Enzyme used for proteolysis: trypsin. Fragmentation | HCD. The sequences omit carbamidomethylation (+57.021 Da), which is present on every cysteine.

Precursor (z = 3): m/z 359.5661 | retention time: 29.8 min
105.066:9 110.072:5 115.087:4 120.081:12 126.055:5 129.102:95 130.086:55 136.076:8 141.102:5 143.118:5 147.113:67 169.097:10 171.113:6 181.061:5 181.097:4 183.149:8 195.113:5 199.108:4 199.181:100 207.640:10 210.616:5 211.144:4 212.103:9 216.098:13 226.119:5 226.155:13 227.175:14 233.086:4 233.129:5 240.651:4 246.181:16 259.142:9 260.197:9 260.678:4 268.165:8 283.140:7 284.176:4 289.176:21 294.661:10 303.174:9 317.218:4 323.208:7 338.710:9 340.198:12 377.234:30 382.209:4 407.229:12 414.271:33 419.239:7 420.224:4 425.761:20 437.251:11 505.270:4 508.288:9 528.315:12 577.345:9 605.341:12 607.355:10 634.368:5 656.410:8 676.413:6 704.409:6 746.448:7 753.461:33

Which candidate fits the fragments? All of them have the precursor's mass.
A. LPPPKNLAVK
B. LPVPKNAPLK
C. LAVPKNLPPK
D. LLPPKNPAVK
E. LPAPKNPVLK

D; LLPPKNPAVK.

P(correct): 99%
Annotation: 129.10 is y1-H2O, 130.09 is y1-NH3, 141.10 is PA-CO internal, 143.12 is AV-CO internal, 147.11 is y1, 169.10 is PA internal, 171.11 is AV internal, 183.15 is LP-CO internal, 195.11 is PP internal, 199.18 is a2, 207.64 is y4++, 211.14 is LP internal, 212.10 is NP internal, 226.16 is PK internal, 227.18 is b2, 246.18 is y2, 268.17 is PAV internal, 283.14 is NPA internal, 284.18 is y8+++, 317.22 is y3, 323.21 is b6-H2O++, 340.20 is PKN internal, 377.23 is y7++, 382.21 is NPAV internal, 414.27 is y4, 425.76 is y8++, 437.25 is PPKN internal, 508.29 is PKNPA internal, 528.32 is y5, 605.34 is PPKNPA internal, 607.36 is PKNPAV internal, 656.41 is y6, 753.46 is y7